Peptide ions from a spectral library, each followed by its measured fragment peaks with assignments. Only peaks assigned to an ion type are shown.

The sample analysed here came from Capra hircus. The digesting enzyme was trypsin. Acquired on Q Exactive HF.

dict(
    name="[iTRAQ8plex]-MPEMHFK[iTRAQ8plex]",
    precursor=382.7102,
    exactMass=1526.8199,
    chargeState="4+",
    mz_values=np.array([102.055,104.053,110.071,305.208,358.144,368.225,408.251,433.745,436.246,451.313,489.261,495.202,546.791,598.383,735.445]),
    intensity_values=np.array([29,918,1000,221,85,283,52,53,89,384,48,72,25,443,92]),
    ann=["imm(E)","imm(M)","imm(H)","cleaved tag","int. PEM","y3 2+","a1","y4 2+","b1","y1","y5-H2O 2+","int. PEMH","y6 2+","y2","y3"]
)
Confidence: 99%

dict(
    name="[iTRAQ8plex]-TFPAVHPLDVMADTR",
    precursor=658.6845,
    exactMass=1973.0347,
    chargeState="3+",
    mz_values=np.array([104.053,110.071,175.119,259.141,276.167,326.170,406.256,425.241,525.327,553.324,593.272,650.380,692.334,721.415,807.367,820.486,903.426,920.451,1017.505]),
    intensity_values=np.array([167,1000,106,51,651,157,98,54,67,291,45,52,144,291,122,155,76,93,305]),
    ann=["imm(M)","imm(H)","y1","y2-NH3","y2","int. PLD","b1","int. PLDV","a2","b2","y5","b3","y6","b4","y7","b5","y8-NH3","y8","y9"]
)
Confidence: 99%

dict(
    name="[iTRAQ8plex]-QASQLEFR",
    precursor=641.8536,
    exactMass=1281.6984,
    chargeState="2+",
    mz_values=np.array([101.071,102.055,112.087,158.092,175.119,216.099,243.134,269.127,287.133,305.162,322.188,405.271,433.268,451.233,504.304,564.314,573.333,591.337,633.341,675.348,692.379,701.379,719.398,779.404,832.477,850.443]),
    intensity_values=np.array([194,94,141,283,839,145,94,88,82,223,1000,122,610,146,213,132,100,150,98,64,96,97,363,414,152,581]),
    ann=["imm(Q)","imm(E)","imm(R-NH3)","y1-NH3","y1","int. SQ","int. LE","int. ASQ-H2O","int. ASQ","y2-NH3","y2","a1","b1","y3","b2","y4","b3-H2O","b3","precursor-NH3 2+","y5-NH3","y5","b4-H2O","b4","y6","b5","y7"]
)
Confidence: 99%

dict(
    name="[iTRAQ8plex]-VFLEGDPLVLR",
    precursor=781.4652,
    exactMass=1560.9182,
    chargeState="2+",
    mz_values=np.array([102.055,112.087,158.093,175.119,183.150,185.165,211.144,213.159,288.203,310.212,370.243,376.286,404.277,551.345,580.381,597.409,664.430,769.462,898.496,965.519,1011.580,1158.652]),
    intensity_values=np.array([25,29,30,229,44,28,125,31,31,81,38,50,208,75,72,1000,35,63,31,98,33,131]),
    ann=["imm(E)","imm(R-NH3)","y1-NH3","y1","int. PL-CO","int. LV-CO","int. PL","int. LV","y2","int. PLV","y3-NH3","a1","b1","b2","y5-NH3","y5","b3","y7","y8","b6","y9","y10"]
)
Confidence: 99%

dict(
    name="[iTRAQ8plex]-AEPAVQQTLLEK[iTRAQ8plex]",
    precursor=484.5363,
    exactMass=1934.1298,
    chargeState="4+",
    mz_values=np.array([101.071,102.055,268.165,305.209,376.245,451.313,477.293,505.287,562.347,580.356,673.379,693.431,772.442,900.498]),
    intensity_values=np.array([367,542,116,283,1000,619,136,810,193,421,513,201,273,171]),
    ann=["imm(Q)","imm(E)","int. PAV","cleaved tag","b1","y1","a2","b2","y2-H2O","y2","b4","y3","b5","b6"]
)
Confidence: 99%